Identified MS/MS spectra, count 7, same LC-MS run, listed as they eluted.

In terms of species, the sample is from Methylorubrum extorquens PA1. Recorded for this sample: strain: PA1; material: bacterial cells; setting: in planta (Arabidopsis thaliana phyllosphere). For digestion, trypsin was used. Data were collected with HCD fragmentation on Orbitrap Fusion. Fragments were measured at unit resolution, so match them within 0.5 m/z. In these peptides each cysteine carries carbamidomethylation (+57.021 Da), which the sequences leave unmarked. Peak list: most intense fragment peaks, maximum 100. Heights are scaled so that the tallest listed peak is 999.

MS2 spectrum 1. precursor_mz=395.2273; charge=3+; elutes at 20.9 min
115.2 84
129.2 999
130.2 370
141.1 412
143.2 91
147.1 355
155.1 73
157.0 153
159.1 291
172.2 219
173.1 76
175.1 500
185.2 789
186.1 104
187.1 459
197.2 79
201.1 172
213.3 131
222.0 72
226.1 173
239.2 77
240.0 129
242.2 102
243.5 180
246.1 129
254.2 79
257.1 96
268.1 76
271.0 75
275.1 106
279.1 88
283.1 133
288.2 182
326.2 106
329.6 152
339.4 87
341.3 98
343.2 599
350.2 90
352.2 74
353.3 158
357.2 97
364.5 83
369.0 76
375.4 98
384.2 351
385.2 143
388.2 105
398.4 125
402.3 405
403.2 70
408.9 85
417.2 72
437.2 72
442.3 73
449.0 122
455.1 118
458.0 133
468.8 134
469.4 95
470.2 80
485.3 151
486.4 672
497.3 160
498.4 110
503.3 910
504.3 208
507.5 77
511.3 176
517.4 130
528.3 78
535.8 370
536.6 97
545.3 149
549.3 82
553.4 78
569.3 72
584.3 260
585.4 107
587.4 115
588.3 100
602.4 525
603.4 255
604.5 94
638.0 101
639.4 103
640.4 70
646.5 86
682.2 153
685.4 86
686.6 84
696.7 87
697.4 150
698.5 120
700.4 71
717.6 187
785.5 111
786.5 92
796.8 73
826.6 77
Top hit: LVGEGPKDLQK
Confidence: high
Peak labels:
  147.1 y1
  275.1 y2
  388.2 y3
  503.3 y4
  785.5 y7
  458.0 y8^2
  486.4 y9^2
  535.8 y10^2
  213.3 b2
  553.4 b6
  341.3 b7^2
  129.2 y1-H2O
  268.1 b6-H2O^2
  185.2 a2
  242.2 a3
  504.3 y4 isotope

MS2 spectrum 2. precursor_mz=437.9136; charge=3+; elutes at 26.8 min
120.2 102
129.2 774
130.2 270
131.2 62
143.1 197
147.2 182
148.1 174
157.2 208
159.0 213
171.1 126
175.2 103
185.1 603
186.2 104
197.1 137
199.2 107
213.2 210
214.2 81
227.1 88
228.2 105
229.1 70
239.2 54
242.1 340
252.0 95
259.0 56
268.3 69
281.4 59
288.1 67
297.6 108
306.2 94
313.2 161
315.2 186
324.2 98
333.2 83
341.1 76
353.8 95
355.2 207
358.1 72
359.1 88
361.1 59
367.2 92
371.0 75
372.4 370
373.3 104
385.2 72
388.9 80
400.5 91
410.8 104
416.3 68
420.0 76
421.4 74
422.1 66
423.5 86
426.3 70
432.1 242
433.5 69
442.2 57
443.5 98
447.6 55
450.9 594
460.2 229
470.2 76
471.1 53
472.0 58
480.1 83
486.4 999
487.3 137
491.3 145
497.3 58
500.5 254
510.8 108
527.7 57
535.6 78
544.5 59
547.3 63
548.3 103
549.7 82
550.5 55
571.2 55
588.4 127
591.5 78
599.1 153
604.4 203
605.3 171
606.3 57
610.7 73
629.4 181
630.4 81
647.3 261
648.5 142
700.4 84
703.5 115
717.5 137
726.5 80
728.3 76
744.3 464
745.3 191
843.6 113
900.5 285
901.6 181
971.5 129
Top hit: GALVAGVDEKGPAK
Confidence: high
Peak labels:
  147.2 y1
  315.2 y3
  372.4 y4
  500.5 y5
  629.4 y6
  744.3 y7
  843.6 y8
  900.5 y9
  450.9 y9^2
  971.5 y10
  486.4 y10^2
  242.1 b3
  129.2 b2 or y1-H2O
  432.1 p-H2O^3
  373.3 y4 isotope
  630.4 y6 isotope
  745.3 y7 isotope
  901.6 y9 isotope

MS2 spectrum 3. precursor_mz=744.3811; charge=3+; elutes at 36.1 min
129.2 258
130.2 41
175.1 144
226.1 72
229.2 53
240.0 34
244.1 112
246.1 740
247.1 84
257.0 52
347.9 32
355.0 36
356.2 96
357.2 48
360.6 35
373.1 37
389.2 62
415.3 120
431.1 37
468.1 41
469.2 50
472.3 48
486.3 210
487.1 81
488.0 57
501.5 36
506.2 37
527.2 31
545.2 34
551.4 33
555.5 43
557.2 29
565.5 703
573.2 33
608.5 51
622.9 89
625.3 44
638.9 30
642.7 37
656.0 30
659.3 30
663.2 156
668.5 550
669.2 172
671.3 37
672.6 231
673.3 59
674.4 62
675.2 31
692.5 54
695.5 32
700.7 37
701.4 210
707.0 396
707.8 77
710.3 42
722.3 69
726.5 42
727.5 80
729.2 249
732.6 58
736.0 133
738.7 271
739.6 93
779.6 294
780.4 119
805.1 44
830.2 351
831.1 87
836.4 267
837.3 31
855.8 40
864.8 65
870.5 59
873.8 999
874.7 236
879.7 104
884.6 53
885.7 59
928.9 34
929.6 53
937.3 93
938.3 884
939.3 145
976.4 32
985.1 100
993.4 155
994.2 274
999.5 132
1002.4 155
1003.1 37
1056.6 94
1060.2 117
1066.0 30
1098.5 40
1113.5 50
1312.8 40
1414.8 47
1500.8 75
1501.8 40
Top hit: IDKESTTIVDGAGDRAQIDAR
Confidence: high
Protein's organism: Methylorubrum extorquens
Peak labels:
  175.1 y1
  246.1 y2
  673.3 y6
  415.3 y7^2
  565.5 y11^2
  622.9 y12^2
  672.6 y13^2
  729.2 y14^2
  779.6 y15^2
  830.2 y16^2
  873.8 y17^2
  938.3 y18^2
  1002.4 y19^2
  668.5 y19^3
  707.0 y20^3
  486.3 b4
  244.1 b4^2
  573.2 b5
  674.4 b6
  879.7 b17^2
  469.2 b4-NH3
  738.7 p-H2O^3
  675.2 b6 isotope

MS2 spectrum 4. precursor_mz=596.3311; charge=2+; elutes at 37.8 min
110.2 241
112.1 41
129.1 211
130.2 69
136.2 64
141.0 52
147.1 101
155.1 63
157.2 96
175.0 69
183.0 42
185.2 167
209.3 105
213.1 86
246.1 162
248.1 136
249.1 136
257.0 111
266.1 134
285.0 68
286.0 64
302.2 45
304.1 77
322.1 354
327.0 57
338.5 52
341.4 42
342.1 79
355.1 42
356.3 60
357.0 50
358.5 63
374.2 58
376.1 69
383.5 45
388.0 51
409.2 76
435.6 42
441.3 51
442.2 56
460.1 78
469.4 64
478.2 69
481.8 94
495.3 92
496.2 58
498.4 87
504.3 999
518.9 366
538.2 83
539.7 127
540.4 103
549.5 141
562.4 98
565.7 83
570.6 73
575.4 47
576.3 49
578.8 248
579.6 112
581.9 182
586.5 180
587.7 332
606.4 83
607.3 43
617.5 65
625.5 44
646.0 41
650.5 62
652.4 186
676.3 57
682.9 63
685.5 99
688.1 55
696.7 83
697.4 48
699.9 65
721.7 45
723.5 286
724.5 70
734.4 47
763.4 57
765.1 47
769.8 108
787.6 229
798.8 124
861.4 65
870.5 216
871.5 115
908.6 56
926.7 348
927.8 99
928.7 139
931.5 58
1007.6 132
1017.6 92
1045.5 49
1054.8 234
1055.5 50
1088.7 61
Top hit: LAHFAGVSYVK
Confidence: high
Peak labels:
  147.1 y1
  246.1 y2
  652.4 y6
  723.5 y7
  870.5 y8
  1007.6 y9
  504.3 y9^2
  539.7 y10^2
  185.2 b2
  322.1 b3
  469.4 b4
  540.4 b5
  1045.5 b10
  129.1 y1-H2O
  157.2 a2
  441.3 a4
  1017.6 a10
  587.7 p-H2O^2
  110.2 immonium H
  136.2 immonium Y
  724.5 y7 isotope
  871.5 y8 isotope

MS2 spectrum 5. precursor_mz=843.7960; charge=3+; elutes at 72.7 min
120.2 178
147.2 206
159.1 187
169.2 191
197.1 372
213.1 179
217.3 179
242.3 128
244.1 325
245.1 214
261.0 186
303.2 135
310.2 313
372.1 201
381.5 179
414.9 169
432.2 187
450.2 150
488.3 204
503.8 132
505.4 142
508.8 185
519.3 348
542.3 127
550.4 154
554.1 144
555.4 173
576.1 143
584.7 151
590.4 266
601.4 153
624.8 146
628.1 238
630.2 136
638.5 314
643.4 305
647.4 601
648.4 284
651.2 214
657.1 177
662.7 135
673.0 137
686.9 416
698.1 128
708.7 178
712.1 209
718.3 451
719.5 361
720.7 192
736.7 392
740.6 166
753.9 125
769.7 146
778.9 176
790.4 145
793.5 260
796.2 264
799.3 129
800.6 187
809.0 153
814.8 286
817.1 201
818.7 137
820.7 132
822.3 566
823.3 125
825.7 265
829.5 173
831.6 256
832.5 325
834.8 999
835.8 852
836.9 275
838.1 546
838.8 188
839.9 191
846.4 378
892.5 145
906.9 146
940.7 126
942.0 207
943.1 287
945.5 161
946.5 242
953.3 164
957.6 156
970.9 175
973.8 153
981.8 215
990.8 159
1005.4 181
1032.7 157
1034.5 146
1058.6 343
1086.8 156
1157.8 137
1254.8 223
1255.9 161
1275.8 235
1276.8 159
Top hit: GPLNVARPVQGWPVIVQAGASEAGR
Confidence: high
Protein's organism: Methylorubrum extorquens
Peak labels:
  303.2 y3
  432.2 y4
  519.3 y5
  590.4 y6
  647.4 y7
  718.3 y8
  846.4 y9
  945.5 y10
  1058.6 y11
  1254.8 y13
  628.1 y13^2
  1032.7 b10
  1275.8 b12
  638.5 b12^2
  686.9 b13^2
  736.7 b14^2
  970.9 b19^2
  838.1 p-H2O^3
  159.1 immonium W
  648.4 y7 isotope
  1255.9 y13 isotope
  1276.8 b12 isotope

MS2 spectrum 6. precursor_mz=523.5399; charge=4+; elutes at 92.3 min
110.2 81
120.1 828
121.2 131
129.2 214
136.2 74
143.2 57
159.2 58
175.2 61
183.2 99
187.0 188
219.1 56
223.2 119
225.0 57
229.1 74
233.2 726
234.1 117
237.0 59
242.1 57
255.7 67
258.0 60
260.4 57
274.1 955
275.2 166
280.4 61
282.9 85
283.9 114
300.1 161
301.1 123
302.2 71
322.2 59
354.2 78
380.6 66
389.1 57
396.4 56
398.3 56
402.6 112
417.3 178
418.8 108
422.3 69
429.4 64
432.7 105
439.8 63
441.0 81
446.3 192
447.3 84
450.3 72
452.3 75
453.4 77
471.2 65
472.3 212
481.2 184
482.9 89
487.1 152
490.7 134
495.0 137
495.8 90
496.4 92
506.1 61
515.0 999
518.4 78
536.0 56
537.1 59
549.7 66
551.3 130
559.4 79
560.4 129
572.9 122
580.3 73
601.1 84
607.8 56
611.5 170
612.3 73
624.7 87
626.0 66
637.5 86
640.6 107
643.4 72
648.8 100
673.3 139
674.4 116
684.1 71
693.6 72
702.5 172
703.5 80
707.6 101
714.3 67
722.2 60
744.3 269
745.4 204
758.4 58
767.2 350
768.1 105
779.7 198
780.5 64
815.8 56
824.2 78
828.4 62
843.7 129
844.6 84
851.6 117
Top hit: FIDALKLFYHVANIGDVR
Confidence: high
Peak labels:
  175.2 y1
  274.1 y2
  389.1 y3
  446.3 y4
  559.4 y5
  673.3 y6
  744.3 y7
  490.7 y9^2
  702.5 y12^2
  624.7 b10^2
  767.2 b13^2
  233.2 a2
  120.1 immonium F

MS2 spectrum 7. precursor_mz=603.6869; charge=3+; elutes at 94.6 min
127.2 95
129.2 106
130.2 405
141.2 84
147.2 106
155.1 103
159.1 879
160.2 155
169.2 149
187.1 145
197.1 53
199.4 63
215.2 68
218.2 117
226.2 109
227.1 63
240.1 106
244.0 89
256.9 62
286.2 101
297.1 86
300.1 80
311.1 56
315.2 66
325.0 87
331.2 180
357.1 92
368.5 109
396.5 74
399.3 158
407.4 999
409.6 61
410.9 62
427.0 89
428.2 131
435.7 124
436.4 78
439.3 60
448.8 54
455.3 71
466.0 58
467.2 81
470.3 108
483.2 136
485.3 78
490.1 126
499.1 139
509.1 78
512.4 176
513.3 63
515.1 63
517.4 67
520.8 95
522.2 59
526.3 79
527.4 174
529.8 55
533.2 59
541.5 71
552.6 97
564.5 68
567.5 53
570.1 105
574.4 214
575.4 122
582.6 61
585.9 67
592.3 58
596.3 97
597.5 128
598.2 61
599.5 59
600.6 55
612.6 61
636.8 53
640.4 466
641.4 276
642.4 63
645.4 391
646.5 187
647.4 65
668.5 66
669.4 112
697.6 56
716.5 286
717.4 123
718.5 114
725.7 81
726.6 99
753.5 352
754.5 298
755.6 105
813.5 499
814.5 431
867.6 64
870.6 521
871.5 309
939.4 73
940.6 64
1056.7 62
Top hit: KIDVAILWGPAAGWLAK
Confidence: high
Peak labels:
  147.2 y1
  218.2 y2
  331.2 y3
  517.4 y4
  574.4 y5
  645.4 y6
  716.5 y7
  813.5 y8
  407.4 y8^2
  870.6 y9
  435.7 y9^2
  1056.7 y10
  357.1 b3
  527.4 b5
  640.4 b6
  753.5 b7
  470.3 b8^2
  499.1 b9^2
  130.2 y1-NH3
  439.3 b4-NH3
  159.1 immonium W
  646.5 y6 isotope
  717.4 y7 isotope
  871.5 y9 isotope